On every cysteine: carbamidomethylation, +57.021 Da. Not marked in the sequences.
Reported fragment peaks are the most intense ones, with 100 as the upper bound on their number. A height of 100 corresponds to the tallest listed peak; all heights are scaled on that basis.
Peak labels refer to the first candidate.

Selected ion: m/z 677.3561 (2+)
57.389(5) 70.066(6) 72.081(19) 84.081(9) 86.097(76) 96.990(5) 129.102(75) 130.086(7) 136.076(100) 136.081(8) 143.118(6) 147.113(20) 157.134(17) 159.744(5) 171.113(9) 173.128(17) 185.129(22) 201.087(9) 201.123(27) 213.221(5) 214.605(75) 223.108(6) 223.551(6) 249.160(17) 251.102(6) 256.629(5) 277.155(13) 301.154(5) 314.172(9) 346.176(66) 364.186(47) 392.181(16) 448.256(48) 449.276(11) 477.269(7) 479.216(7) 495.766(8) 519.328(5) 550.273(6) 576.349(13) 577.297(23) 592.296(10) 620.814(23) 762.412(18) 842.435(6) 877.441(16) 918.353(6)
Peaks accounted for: 147.113 = y1 +K | 448.256 = y4 +PGF | 576.349 = y5 +K | 762.412 = y7 +GE | 877.441 = y8 +D | 495.766 = y9²⁺ +L | 577.297 = y10²⁺ +Y | 620.814 = y11²⁺ +S | 201.123 = b2 +LS | 364.186 = b3 +Y | 477.269 = b4 +L | 592.296 = b5 +D | 129.102 = y1-H2O | 130.086 = y1-NH3 | 277.155 = y2-NH3 | 346.176 = b3-H2O | 173.128 = a2 | 449.276 = a4 | 223.108 = internal SY-CO | 251.102 = internal SY | 392.181 = internal YLD | 479.216 = internal SYLD | 70.066 = immonium P | 84.081 = immonium K-NH3 | 86.097 = immonium L/I | 136.076 = immonium Y
Proposed peptides:
1) LSYLDGEKPGFK	0.99
Modified residues: none; Chemical formula: C63H96N14O19; Calculated mass: 1352.6976 Da; Error: +0.0 ppm; Cleavages seen: 8 of 11; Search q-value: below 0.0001; Protein match: Nucleosome assembly protein 1-like 1 (CNAG_02091, J9VML6); Residues: 227-238; Precursor neutral mass: 1352.698 Da; Residues whose order the peaks leave open: G6-E7, P9-F11

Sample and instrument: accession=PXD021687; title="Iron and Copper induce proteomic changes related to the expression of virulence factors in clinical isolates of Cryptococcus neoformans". Biological source: Cryptococcus neoformans VNI. Cleaved with trypsin. Acquisition was done on Q Exactive HF.